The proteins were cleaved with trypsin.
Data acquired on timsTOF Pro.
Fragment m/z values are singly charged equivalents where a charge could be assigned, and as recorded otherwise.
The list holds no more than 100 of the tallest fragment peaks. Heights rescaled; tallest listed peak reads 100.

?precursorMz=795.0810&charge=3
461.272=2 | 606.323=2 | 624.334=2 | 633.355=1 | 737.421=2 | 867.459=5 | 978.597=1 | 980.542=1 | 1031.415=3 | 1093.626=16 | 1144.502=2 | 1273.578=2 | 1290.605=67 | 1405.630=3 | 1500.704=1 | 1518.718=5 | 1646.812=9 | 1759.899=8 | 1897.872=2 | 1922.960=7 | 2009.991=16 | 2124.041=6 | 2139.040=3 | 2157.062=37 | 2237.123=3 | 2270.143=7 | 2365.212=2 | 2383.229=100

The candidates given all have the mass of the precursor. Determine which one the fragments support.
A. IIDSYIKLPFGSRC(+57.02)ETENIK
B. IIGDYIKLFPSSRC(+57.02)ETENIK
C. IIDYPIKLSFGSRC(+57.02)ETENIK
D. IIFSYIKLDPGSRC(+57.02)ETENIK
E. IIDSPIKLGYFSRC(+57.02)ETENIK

Selected: D, IIFSYIKLDPGSRC(+57.02)ETENIK.

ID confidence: firm
Annotation: 461.272 (b4), 606.323 (b5-H2O), 624.334 (b5), 737.421 (b6), 978.597 (b8), 1093.626 (b9), 1273.578 (y11-NH3), 1290.605 (y11), 1405.630 (y12), 1500.704 (y13-H2O), 1518.718 (y13), 1646.812 (y14), 1759.899 (y15), 1922.960 (y16), 2009.991 (b17), 2124.041 (b18), 2139.040 (y18-H2O), 2157.062 (y18), 2237.123 (b19), 2270.143 (y19), 2383.229 (prec)